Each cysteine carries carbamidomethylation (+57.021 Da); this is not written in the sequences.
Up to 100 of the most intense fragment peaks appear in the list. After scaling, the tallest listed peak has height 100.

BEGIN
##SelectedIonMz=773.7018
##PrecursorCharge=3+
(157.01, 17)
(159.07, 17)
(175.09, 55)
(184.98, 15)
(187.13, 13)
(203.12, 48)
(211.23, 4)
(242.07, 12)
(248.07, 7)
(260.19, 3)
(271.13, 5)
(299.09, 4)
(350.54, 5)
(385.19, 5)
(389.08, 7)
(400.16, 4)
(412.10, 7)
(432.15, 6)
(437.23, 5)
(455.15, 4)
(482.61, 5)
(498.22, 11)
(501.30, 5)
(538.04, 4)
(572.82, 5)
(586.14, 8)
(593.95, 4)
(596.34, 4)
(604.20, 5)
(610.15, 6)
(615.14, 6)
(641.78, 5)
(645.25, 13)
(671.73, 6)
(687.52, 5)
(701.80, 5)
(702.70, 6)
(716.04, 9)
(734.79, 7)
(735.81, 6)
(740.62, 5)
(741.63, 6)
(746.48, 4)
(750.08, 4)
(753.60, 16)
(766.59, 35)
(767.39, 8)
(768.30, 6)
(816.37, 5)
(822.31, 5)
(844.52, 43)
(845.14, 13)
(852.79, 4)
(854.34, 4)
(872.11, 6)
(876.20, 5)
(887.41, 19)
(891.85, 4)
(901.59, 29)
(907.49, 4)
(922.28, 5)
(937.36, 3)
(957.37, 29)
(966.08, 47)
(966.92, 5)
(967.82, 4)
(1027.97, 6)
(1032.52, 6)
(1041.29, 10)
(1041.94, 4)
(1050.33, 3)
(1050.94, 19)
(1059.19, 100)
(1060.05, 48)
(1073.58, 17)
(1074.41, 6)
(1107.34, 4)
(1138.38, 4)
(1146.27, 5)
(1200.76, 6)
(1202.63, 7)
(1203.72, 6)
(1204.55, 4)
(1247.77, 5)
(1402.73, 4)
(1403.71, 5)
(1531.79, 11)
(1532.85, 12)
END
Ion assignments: none made
Best candidate: unknown
Observed mass: 2318.084 Da

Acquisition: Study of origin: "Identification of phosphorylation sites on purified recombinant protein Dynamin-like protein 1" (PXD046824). The sample was taken from Homo sapiens. Conditions of this sample: material: purified recombinant Drp1 protein; extract: in-gel trypsin digest. The mass spectrometer was Orbitrap Fusion. MS2 resolution: low (0.5 m/z tolerance).